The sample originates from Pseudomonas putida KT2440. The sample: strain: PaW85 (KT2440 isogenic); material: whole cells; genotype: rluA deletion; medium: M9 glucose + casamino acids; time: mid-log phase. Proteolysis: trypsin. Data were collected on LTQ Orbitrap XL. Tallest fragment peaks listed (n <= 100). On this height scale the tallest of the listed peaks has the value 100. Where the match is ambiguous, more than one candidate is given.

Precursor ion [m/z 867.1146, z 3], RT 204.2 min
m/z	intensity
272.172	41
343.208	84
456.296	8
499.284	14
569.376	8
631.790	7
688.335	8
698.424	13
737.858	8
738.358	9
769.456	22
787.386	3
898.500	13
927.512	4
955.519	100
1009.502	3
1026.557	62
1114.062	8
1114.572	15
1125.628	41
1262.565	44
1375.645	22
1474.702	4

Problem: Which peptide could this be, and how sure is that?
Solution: IATNVYNQNDELVVAGEAEILAPR
Confidence in the match: high, 99%

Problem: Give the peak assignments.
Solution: 272.172 [y2+] | 343.208 [y3+] | 456.296 [y4+] | 499.284 [b5+] | 569.376 [y5+] | 698.424 [y6+] | 769.456 [y7+] | 898.500 [y8+] | 955.519 [y9+] | 1026.557 [y10+] | 1125.628 [y11+] | 1262.565 [b11+] | 1375.645 [b12+]

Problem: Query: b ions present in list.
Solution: b5, b11 and b12.

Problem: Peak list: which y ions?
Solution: y2, y3, y4, y5, y6, y7, y8, y9, y10 and y11.

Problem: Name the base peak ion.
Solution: mz=955.519; ion=y9+; description=the last 9 residues (GEAEILAPR), charge 1+

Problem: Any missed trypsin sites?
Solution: No.